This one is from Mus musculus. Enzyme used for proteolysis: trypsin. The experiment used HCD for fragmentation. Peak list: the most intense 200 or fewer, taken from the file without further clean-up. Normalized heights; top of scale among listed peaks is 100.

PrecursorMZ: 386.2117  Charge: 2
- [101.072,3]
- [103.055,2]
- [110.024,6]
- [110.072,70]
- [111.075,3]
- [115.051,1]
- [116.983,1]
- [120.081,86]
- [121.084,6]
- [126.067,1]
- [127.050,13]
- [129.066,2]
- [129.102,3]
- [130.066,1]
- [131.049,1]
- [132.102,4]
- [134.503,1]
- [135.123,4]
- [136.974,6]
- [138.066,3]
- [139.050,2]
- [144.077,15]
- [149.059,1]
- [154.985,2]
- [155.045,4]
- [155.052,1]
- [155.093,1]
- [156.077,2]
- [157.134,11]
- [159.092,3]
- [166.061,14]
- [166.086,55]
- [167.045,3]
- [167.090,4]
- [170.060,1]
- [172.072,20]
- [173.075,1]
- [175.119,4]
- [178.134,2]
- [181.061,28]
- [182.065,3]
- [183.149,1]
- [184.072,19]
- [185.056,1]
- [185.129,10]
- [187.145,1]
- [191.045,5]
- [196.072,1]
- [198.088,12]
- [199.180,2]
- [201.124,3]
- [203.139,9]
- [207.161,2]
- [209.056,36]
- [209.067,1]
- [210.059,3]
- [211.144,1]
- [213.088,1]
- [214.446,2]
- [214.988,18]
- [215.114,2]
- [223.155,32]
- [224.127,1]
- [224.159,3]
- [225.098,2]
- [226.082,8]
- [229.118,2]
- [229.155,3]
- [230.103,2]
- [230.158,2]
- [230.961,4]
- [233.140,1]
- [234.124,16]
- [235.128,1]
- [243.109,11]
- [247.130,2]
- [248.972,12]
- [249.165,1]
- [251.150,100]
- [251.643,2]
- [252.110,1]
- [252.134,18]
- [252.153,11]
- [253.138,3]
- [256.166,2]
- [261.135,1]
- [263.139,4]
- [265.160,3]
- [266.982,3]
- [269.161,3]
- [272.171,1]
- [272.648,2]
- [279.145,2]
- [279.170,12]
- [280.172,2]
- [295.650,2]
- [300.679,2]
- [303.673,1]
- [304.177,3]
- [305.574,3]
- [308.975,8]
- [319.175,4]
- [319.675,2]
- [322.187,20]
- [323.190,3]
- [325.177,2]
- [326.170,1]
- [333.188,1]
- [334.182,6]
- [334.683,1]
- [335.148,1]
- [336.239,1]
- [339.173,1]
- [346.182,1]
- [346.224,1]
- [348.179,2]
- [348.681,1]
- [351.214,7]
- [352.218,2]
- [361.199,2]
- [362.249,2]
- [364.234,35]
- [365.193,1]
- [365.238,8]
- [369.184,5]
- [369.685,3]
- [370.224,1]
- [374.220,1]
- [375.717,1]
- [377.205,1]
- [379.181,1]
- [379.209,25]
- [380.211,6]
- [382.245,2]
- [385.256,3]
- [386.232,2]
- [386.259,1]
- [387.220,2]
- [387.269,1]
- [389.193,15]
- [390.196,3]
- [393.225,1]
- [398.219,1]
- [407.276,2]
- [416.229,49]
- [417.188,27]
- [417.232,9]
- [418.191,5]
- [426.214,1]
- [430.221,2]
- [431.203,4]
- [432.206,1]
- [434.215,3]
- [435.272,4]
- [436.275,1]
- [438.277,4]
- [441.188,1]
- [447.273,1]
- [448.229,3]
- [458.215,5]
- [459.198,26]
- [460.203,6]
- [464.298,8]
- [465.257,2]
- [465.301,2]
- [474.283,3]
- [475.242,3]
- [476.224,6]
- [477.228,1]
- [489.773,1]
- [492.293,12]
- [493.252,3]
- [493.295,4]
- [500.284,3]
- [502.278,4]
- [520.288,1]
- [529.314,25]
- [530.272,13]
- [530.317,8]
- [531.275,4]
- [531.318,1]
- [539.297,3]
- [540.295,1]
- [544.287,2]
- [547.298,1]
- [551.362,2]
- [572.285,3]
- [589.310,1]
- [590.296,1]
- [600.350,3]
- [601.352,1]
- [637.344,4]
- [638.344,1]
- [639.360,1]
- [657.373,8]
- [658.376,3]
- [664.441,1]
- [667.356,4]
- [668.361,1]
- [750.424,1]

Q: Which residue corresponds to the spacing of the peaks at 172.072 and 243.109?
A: Difference 71.037, in line with alanine (A) (residue mass 71.037).

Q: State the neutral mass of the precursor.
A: The value is 770.409 Da, the product of (m/z − 1.00728) and 2.

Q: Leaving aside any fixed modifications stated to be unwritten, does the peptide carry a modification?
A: The answer is no.

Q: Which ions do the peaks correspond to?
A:
- immonium H, 110.07
- immonium H M+1, 111.08
- immonium F, 120.08
- immonium F M+1, 121.08
- a2, 144.08
- b2-17, 155.05
- y1, 166.09
- y1 M+1, 167.09
- b2, 172.07
- b2 M+1, 173.08
- a3, 215.11
- b3-18, 225.10
- b3-17, 226.08
- b3, 243.11
- b5^2+, 247.13
- y4^2+, 265.16
- y2, 279.17
- y2 M+1, 280.17
- y5^2+, 300.68
- b6^2+, 303.67
- AIH internal, 322.19
- AIH internal M+1, 323.19
- IHI internal, 364.23
- IHI internal M+1, 365.24
- precursor-18^2+, 377.21
- GAIH internal, 379.21
- GAIH internal M+1, 380.21
- y3-18, 398.22
- y3, 416.23
- y3 M+1, 417.23
- AIHI internal, 435.27
- AIHI internal M+1, 436.28
- a5, 465.26
- b5-18, 475.24
- b5-17, 476.22
- b5-17 M+1, 477.23
- b5, 493.25
- y4, 529.31
- y4 M+1, 530.32
- y4 M+2, 531.32
- b6-17, 589.31
- y5, 600.35
- y5 M+1, 601.35
- y6, 657.37
- y6 M+1, 658.38

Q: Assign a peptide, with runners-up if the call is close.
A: NGAIHIF, probability 99%

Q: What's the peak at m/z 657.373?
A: mz=657.373; ion=y6; description=the last 6 residues (GAIHIF), charge 1+